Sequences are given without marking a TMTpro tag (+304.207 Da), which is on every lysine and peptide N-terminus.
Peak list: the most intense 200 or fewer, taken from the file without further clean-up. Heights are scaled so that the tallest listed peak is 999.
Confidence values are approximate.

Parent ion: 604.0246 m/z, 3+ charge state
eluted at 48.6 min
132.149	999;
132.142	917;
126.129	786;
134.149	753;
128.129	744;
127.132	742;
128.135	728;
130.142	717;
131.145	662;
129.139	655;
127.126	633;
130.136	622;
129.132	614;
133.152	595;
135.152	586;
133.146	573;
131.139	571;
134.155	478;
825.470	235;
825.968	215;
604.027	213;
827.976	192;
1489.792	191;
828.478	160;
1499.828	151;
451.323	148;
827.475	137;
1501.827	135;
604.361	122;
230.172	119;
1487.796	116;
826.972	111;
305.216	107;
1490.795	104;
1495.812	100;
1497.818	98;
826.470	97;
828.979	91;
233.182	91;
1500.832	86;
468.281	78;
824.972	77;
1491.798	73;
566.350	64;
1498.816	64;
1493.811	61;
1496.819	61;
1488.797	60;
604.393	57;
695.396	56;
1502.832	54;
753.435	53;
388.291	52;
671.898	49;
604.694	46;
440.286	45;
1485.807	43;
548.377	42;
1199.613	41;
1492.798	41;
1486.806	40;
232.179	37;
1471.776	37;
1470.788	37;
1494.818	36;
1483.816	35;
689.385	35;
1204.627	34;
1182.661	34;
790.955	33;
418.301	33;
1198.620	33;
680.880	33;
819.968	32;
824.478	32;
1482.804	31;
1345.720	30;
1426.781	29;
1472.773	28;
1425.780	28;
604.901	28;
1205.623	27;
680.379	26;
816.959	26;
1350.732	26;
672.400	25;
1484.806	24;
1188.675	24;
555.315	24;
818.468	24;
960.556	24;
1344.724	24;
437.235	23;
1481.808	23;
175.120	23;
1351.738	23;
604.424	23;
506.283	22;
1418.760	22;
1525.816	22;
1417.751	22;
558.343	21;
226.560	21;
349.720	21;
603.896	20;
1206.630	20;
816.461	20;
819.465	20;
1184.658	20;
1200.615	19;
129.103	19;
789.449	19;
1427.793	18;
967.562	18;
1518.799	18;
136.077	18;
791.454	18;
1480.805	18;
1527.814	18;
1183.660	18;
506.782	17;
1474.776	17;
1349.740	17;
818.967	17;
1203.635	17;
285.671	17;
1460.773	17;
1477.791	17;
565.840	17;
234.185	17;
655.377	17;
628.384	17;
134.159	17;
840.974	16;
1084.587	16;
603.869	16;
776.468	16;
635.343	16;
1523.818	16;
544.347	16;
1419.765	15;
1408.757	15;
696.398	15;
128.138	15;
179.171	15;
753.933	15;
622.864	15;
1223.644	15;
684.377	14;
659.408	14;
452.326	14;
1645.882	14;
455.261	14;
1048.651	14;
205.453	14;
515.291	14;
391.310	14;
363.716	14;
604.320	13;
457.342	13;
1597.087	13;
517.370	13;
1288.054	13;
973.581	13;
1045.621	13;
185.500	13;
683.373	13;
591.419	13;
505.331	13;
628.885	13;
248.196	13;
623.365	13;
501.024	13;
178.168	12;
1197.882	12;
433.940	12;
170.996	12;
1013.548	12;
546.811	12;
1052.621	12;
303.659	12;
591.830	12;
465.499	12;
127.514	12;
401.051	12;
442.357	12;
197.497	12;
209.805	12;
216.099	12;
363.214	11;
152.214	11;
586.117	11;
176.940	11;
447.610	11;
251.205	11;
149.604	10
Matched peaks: 451.323 [y1+], 566.350 [y2+], 695.396 [y3+], 628.384 [y5++], 671.898 [y6++], 468.281 [b1+], 555.315 [b2+], 683.373 [b3+], 558.343 [b4++], 622.864 [b5++], 680.379 [b6++], 440.286 [a1+], 655.377 [a3+], 604.027 [p+++], 136.077 [Y immonium], 305.216 [whole tag], 126.129 [tag reporter], 127.126 [tag reporter], 127.132 [tag reporter], 128.129 [tag reporter], 128.135 [tag reporter], 128.138 [tag reporter], 129.132 [tag reporter], 129.139 [tag reporter], 130.136 [tag reporter], 130.142 [tag reporter], 131.139 [tag reporter], 131.145 [tag reporter], 132.142 [tag reporter], 132.149 [tag reporter], 133.146 [tag reporter], 133.152 [tag reporter], 134.149 [tag reporter], 134.155 [tag reporter], 134.159 [tag reporter], 135.152 [tag reporter], 452.326 [y1+ 13C], 604.361 [p+++ 13C], 604.694 [p+++ 13C2], 623.365 [b5++ 13C], 628.885 [y5++ 13C], 672.400 [y6++ 13C], 680.880 [b6++ 13C], 696.398 [y3+ 13C]
Leading candidate: YSQKEDK (prob. 90%)
Error: +3.6 ppm | Backbone bonds with an ion: 6 of 6 | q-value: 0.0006 | Observed mass: 1809.052 Da

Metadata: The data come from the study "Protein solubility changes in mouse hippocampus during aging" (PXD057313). Sample organism: Mus musculus. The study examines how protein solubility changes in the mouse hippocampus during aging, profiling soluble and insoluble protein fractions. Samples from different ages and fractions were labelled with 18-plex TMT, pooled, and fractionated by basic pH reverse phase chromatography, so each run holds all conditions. Sample conditions: run type: fraction series; material: hippocampus; fraction: 1. The protease used was trypsin. Instrument: Orbitrap Exploris 480; fragmentation: HCD.